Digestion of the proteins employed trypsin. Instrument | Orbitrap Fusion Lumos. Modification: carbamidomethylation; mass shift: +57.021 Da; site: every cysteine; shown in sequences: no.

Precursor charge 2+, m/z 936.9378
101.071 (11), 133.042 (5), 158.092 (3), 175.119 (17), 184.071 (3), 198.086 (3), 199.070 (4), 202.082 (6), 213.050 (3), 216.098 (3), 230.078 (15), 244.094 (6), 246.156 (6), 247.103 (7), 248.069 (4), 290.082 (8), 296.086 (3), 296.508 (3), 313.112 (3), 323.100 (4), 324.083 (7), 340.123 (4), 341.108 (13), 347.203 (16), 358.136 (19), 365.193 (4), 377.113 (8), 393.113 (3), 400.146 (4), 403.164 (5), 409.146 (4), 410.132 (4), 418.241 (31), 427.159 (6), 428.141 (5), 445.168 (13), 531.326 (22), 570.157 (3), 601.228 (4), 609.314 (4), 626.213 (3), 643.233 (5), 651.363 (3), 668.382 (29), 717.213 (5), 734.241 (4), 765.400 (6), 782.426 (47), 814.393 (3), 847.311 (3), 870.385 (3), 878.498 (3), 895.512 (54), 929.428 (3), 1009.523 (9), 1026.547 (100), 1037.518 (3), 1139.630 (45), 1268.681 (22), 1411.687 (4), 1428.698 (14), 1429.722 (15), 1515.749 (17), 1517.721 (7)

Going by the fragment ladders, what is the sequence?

The precursor has m/z 936.9378 and charge 2+, which gives a neutral mass of 1871.861 Da.

y ladder, starting at 19.018 for water plus a proton, read from the C-terminus:
y1 175.119: +156.101 = R
y2 246.156: +71.037 = A
y3 347.203: +101.047 = T
y4 418.241: +71.038 = A
y5 531.326: +113.085 = L/I
y6 668.382: +137.056 = H
y7 782.426: +114.044 = N
y8 895.512: +113.086 = L/I
y9 1026.547: +131.035 = M
y10 1139.630: +113.083 = L/I
y11 1268.681: +129.051 = E
y12 1428.698: +160.017 = C(+57.02)
y13 1515.749: +87.051 = S
How far from the last y ion to MH+? 357.12 = a stretch of undetermined residues

Here is the b series, read from the N-terminus and starting from a proton (1.007):
b2 230.078: +229.071 = perhaps D + N (order unknown)
b3 358.136: +128.058 = Q
b4 445.168: +87.032 = S
b6 734.241: +289.073 = perhaps C(+57.02) + E (order unknown)

Putting the steps together: [229.071]QSCELMLNHLATAR. This is not a full sequence. Any L could be I.

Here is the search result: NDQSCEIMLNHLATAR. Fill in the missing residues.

- ND: calculated 229.070, observed 229.071
Total: 1871.862 Da calculated, 1871.861 Da from the precursor.

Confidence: high
Matched peaks: 175.119 (y(1)) | 246.156 (y(2)) | 347.203 (y(3)) | 418.241 (y(4)) | 531.326 (y(5)) | 668.382 (y(6)) | 782.426 (y(7)) | 895.512 (y(8)) | 1026.547 (y(9)) | 1139.630 (y(10)) | 1268.681 (y(11)) | 1428.698 (y(12)) | 1515.749 (y(13)) | 230.078 (b(2)) | 358.136 (b(3)) | 445.168 (b(4)) | 734.241 (b(6)) | 158.092 (y(1)-NH3) | 651.363 (y(6)-NH3) | 765.400 (y(7)-NH3) | 1009.523 (y(9)-NH3) | 1411.687 (y(12)-NH3) | 213.050 (b(2)-NH3) | 340.123 (b(3)-H2O) | 341.108 (b(3)-NH3) | 427.159 (b(4)-H2O) | 428.141 (b(4)-NH3) | 717.213 (b(6)-NH3) | 202.082 (a(2)) | 198.086 (QS-H2O internal) | 216.098 (QS internal) | 244.094 (DQ internal) | 248.069 (SC internal) | 290.082 (CE internal) | 365.193 (LNH internal) | 377.113 (SCE internal) | 403.164 (CEI internal) | 101.071 (Imm-Q) | 133.042 (Imm-C(cam))